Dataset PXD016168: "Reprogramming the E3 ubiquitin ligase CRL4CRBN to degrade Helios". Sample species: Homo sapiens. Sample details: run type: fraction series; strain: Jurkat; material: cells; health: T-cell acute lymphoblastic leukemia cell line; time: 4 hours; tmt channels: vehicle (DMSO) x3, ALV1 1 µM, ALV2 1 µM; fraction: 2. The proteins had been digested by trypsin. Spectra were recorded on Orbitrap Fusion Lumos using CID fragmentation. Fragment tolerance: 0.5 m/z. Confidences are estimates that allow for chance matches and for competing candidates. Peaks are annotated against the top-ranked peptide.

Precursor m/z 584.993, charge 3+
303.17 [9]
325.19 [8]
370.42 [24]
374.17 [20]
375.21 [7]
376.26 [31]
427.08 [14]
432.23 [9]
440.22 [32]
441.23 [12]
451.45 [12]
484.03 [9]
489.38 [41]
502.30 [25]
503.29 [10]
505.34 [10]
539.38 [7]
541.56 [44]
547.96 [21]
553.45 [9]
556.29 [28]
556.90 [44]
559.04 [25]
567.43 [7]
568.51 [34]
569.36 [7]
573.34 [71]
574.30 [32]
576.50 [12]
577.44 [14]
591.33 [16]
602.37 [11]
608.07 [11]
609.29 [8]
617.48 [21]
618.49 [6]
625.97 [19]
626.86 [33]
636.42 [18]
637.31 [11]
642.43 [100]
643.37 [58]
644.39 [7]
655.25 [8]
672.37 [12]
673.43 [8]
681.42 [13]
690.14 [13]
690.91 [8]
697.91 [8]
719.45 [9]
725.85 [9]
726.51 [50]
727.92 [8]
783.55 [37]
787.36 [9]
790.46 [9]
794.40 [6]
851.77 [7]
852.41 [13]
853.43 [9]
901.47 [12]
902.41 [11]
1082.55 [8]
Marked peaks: 303.17 y2; 374.17 y3; 502.30 y4; 573.34 y5; 672.37 y6; 787.36 y7; 901.47 y8; 451.45 y8++; 432.23 b2; 642.43 b4; 852.41 b6; 484.03 b7++; 541.56 b8++; 725.85 b12++; 617.48 b10-H2O++; 681.42 b11-H2O++; 556.29 y10++ or y5-NH3; 375.21 y3 M+1; 503.29 y4 M+1; 574.30 y5 M+1; 853.43 b6 M+1
Possible sequences:
#1 (tmt)-AMPLPLNDVAQAQR | 99%
Modified residues: a TMT 6/10/11-plex tag on the N-terminus
Formula: C73[13C]4H130N21[15N]O22S
Bonds covered: 9 of 13
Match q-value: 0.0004
From protein: Capping protein, Arp2/3 and myosin-I linker protein 2 (CARMIL2, Q6F5E8)
Observed mass: 1751.957 Da